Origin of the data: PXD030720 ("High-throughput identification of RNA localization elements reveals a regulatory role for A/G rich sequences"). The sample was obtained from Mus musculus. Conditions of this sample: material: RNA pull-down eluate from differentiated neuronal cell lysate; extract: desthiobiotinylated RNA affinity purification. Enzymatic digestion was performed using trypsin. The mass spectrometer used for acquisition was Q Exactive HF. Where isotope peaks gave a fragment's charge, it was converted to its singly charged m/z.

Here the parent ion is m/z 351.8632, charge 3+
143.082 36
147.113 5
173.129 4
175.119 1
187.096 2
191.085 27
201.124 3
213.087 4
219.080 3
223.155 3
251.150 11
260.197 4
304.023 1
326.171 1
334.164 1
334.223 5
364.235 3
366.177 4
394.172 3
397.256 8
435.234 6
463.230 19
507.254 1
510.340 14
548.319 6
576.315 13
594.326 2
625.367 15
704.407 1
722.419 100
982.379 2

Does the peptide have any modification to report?
No reportable modification.

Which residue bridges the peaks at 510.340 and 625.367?
The interval measures 115.027 and matches aspartate (D), residue mass 115.027.

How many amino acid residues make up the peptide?
Residue count: 9.

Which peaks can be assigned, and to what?
y1 at 147.113, a2 at 173.129, internal SM-CO at 191.085, b2 at 201.124, internal PD at 213.087, internal SM at 219.080, internal LH-CO at 223.155, internal LH at 251.150, y2 at 260.197, internal PDL at 326.171, internal LHL at 364.235, internal DLH at 366.177, y3 at 397.256, internal PDLH at 463.230, y4 at 510.340, internal PDLHL at 576.315, y5 at 625.367, y6-H2O at 704.407, y6 at 722.419

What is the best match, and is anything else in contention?
- ISMPDLHLK: near certain, 99%

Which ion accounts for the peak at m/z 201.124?
m/z 201.124 corresponds to b2, i.e. the first 2 residues (IS), charge 1+.

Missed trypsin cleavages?
No.